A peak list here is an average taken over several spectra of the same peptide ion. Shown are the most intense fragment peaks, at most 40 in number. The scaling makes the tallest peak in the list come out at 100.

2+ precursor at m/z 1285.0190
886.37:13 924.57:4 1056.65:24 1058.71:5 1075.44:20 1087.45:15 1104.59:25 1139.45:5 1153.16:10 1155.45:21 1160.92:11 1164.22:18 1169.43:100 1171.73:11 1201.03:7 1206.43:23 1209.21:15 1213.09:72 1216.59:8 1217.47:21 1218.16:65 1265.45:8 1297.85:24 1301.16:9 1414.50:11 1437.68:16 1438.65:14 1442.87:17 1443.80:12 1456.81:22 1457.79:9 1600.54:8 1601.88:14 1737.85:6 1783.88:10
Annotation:
b_8	1056.65
b_12	1456.81
y_7-H3PO4	886.37
b_15-H3PO4	1783.88
b_19-H3PO4 2+ or b_9	1169.43
b_12 isotope	1457.79
Proposed peptides:
#1 [Dimethyl]-NVK[Dimethyl]PFVEWLQ[Deamidated]SAES[Phospho]ES[Phospho]EEED | unlikely
#2 [Dimethyl]-N[Deamidated]VK[Dimethyl]PFVEWLQSAES[Phospho]ES[Phospho]EEED | unlikely
#3 [Dimethyl]-NVK[Dimethyl]PFVEWLQ[Deamidated]S[Phospho]AESES[Phospho]EEED | unlikely
#4 [Dimethyl]-NVK[Dimethyl]PFVEWLQ[Deamidated]S[Phospho]AES[Phospho]ESEEED | unlikely
Protein match: Probable eukaryotic translation initiation factor 5-2 (At1g77840, Q9S825); Location: 418-437; Protein's organism: Arabidopsis thaliana

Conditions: Sample source (organism): Arabidopsis thaliana. Tandem mass spectra were obtained by CID. Low-resolution MS/MS; allow 0.5 m/z on fragment masses.